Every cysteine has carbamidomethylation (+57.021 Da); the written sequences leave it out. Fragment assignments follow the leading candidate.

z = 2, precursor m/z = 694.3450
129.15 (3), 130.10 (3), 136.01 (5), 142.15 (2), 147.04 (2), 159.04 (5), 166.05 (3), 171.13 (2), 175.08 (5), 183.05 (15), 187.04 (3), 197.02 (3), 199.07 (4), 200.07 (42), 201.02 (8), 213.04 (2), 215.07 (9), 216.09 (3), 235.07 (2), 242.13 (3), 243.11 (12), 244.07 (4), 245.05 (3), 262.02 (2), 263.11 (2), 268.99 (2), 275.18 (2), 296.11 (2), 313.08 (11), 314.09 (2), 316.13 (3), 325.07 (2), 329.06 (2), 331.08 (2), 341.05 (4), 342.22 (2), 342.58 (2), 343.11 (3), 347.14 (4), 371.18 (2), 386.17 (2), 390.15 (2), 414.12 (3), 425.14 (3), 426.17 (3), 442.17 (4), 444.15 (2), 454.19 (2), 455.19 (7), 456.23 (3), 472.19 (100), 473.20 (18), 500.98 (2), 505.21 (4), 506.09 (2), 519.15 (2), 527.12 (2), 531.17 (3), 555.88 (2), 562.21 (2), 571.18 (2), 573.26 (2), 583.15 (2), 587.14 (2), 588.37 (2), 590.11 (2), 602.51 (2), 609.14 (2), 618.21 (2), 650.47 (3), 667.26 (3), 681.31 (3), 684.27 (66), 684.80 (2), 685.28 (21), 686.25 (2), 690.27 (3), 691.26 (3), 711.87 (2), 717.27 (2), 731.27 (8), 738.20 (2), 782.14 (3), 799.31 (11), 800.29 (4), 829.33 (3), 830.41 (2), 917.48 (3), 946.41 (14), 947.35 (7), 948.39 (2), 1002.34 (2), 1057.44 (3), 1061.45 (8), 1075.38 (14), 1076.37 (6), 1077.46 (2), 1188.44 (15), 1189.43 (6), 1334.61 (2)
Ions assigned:
ion	m/z
y1	175.08
b2-NH3	183.05
b2	200.07
y2	262.02
b3-NH3	296.11
b3	313.08
a4	414.12
b4-NH3	425.14
b4	442.17
y4-H2O	454.19
y4-NH3	455.19
y4-NH3 13C	456.23
y4	472.19
y4 13C	473.20
b5-H2O	571.18
y5	587.14
y6-NH3	667.26
y6	684.27
y7	799.31
y7 13C	800.29
y8	946.41
y8 13C	947.35
y9-H2O	1057.44
y9	1075.38
y9 13C	1076.37
y10	1188.44
y10 13C	1189.43
Matches:
* AQLEFDPDPISR | near certain, 99%
Mods: none
Calculated monoisotopic mass: 1386.6779 Da
Mass error: -1.8 ppm
Explained intensity: 61%
Bonds covered: 9 of 11
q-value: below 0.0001
Source protein: Aminopeptidase N (Tery_0295, Q119P9)
Observed mass: 1386.675 Da
Order not fixed by the main ion series: A1-Q2, P9-I10

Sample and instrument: The sample originates from Trichodesmium erythraeum IMS101. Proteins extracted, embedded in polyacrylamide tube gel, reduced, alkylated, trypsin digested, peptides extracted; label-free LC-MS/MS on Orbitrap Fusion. Recorded for this sample: strain: IMS101. The peptides result from digestion with trypsin. Recorded on Orbitrap Fusion. Fragment masses are of low resolution, good to about 0.5 m/z.